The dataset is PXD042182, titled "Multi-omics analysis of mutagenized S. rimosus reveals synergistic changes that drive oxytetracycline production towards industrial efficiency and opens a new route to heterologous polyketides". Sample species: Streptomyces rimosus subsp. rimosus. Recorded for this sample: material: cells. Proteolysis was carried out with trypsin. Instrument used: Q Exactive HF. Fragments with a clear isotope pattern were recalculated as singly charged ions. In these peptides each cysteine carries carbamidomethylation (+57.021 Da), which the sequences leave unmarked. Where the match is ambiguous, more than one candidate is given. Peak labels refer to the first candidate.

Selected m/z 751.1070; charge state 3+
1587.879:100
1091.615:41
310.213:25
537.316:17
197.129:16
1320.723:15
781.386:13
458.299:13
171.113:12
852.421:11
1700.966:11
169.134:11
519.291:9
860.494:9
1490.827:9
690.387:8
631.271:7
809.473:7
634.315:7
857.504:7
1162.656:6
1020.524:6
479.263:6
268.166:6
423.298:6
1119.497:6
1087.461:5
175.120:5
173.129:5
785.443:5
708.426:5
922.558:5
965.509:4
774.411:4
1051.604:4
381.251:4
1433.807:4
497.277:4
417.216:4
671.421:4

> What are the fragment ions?
y1+ +R 175.120 | y6+ 671.421 | y7+ +W 857.504 | y9+ +PH 1091.615 | y10+ +A 1162.656 | y12+ +GT 1320.723 | y13+ +L 1433.807 | y14+ +G 1490.827 | y15+ +P 1587.879 | y16+ +L 1700.966 | b2+ +VA 171.113 | y15-H2O++ 785.443 | internal PV-CO 169.134 | internal PV 197.129 | internal APV 268.166 | internal PVL 310.213 | internal APVL 381.251 | internal PVLL 423.298 | internal PGLGTA 497.277

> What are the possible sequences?
VAAPVLLPGLGTAPHWQVVVAR
Assignment confidence: high, 99%
Next best: none in contention

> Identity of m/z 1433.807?
m/z 1433.807, ion y13+, the last 13 residues (LGTAPHWQVVVAR), charge 1+.

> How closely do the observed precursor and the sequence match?
The calculated m/z equals 751.1073; accordingly, the error equals -0.4 ppm.